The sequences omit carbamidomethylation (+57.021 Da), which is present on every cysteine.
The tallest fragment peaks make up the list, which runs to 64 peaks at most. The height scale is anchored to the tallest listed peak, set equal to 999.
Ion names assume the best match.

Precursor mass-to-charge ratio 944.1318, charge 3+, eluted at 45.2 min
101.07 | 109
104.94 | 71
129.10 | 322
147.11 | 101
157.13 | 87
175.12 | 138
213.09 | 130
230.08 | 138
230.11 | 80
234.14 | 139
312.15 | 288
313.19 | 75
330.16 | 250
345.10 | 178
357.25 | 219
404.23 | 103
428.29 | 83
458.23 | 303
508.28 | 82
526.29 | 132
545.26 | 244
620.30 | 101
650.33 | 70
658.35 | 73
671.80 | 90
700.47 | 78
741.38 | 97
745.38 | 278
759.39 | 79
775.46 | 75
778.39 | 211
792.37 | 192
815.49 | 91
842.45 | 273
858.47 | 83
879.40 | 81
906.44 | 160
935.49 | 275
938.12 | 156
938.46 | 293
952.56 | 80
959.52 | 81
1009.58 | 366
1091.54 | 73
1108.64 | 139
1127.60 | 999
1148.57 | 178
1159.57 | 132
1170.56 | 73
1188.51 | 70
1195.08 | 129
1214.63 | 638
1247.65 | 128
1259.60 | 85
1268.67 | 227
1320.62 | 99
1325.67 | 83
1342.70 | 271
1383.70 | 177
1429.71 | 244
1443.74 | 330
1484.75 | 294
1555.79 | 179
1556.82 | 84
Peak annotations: {"y1 +K": 147.11, "y2 +S": 234.14, "y7": 775.46, "y10 +EED": 1148.57, "y11 +V": 1247.65, "y20++": 1159.57, "y21++ +A": 1195.08, "y22++ +E": 1259.60, "b3 +ALQ": 313.19, "b6 +EAH": 650.33, "b7 +Q": 778.39, "b8 +Q": 906.44, "b12++": 671.80, "b14++ +LQ": 792.37, "y1-H2O": 129.10, "a2": 157.13, "precursor-H2O+++": 938.12, "precursor-NH3+++": 938.46, "imm(Q)": 101.07}
Potential peptides:
  ALQEAHQQALDDLQVEEDKVNSLSK + a sodium ion in place of a proton (+21.982 Da) (site open) (prob. 90%)
From protein: Myosin-6 (MYH6, P13533) | Residues: 1000-1024 | Organism: Homo sapiens | Neutral mass: 2829.374 Da

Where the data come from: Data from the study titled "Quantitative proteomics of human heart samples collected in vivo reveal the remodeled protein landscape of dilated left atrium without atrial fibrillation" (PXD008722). Taxonomy: Homo sapiens. The sample: material: right atrium biopsy; clinical group: mitral valve regurgitation; fraction: 2. Digestion enzyme: trypsin. Instrument: Q Exactive, HCD.